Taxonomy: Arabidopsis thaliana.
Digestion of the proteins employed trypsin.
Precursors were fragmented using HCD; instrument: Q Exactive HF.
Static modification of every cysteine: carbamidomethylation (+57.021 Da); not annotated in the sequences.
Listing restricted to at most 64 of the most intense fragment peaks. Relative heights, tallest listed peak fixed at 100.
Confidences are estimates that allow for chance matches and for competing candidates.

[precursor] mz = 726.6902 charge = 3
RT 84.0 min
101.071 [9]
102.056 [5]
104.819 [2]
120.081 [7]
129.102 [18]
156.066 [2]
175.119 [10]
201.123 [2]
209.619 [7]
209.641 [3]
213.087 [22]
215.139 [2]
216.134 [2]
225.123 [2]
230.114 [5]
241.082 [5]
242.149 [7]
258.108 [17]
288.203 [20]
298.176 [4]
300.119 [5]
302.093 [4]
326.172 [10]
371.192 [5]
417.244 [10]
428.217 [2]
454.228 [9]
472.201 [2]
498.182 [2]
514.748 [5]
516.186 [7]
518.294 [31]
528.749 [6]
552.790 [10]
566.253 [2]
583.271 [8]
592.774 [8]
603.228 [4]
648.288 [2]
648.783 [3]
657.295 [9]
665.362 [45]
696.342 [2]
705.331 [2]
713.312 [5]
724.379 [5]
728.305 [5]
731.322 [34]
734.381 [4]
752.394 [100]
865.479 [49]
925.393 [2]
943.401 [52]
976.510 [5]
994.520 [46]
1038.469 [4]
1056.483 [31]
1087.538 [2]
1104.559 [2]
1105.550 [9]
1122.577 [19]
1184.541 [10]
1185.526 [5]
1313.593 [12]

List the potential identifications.
KSPDSSEPDIQELSFTELR
ID confidence: 99%

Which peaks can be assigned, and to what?
mz,ion
101.071,imm(Q)
102.056,imm(E)
120.081,imm(F)
175.119,y(1)
201.123,LS internal
213.087,PD internal
216.134,b(2)
230.114,QE-CO internal
242.149,IQ internal
258.108,QE internal
288.203,y(2)
300.119,SPD internal
326.172,PDI internal
371.192,IQE internal
417.244,y(3)
428.217,b(4)
454.228,PDIQ internal
472.201,b(9)++
518.294,y(4)
528.749,b(10)++
552.790,y(9)-H2O++
583.271,PDIQE internal
592.774,b(11)++
648.288,b(12)-H2O++
648.783,b(12)-NH3++
657.295,b(12)++
665.362,y(5)
705.331,b(13)-NH3++
713.312,b(7)-H2O
724.379,y(12)++
731.322,b(7)
734.381,y(6)-H2O
752.394,y(6)
865.479,y(7)
925.393,b(9)-H2O
943.401,b(9)
976.510,y(8)-H2O
994.520,y(8)
1038.469,b(10)-H2O
1056.483,b(10)
1104.559,y(9)-H2O
1105.550,y(9)-NH3
1122.577,y(9)
1184.541,b(11)
1313.593,b(12)

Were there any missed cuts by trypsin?
1 (after K1).